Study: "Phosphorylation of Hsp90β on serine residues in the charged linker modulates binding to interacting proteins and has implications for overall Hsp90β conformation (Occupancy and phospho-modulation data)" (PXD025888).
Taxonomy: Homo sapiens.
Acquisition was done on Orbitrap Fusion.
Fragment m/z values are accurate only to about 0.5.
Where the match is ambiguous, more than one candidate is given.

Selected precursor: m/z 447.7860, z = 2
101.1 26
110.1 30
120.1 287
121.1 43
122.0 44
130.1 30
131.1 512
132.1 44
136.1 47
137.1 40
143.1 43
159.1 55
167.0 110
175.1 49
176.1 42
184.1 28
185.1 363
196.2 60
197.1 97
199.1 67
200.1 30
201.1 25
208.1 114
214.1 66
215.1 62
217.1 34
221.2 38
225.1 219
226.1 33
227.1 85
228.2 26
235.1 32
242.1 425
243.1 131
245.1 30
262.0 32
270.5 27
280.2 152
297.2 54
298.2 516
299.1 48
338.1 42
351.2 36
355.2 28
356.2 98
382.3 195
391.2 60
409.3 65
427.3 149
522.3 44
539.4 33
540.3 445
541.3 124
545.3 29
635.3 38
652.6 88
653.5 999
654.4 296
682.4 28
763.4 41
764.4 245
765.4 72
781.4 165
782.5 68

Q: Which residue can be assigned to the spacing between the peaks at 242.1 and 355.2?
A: The separation is 113.1, consistent with leucine or isoleucine (L/I) at residue mass 113.1.

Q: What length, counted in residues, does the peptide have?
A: Its length is 7 residues.

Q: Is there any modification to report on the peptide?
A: Yes. Mods: a heavy SILAC label on R7.

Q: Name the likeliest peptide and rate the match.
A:
- LQILELR[Label:13C(6)15N(4)], high, 95%

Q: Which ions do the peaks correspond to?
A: y1-H2O 167.0, y1 185.1, a2 214.1, b2-NH3 225.1, b2 242.1, y2-H2O 280.2, y2 298.2, b3-NH3 338.1, b3 355.2, y6-H2O++ 382.3, y6++ 391.2, y3-H2O 409.3, y3 427.3, y4-H2O 522.3, y4 540.3, y4 13C 541.3, y5-H2O 635.3, y5 653.5, y5 13C 654.4, a6 682.4, y6-H2O 763.4, y6-NH3 764.4, y6-NH3 13C 765.4, y6 781.4, y6 13C 782.5

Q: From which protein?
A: Erbin (ERBIN, Q96RT1), residues 163 to 169 (shared; other genes: 2).

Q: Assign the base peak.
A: Identity of m/z 653.5: y5 - the last 5 residues (ILELR), charge 1+.

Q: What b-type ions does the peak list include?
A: b2 and b3.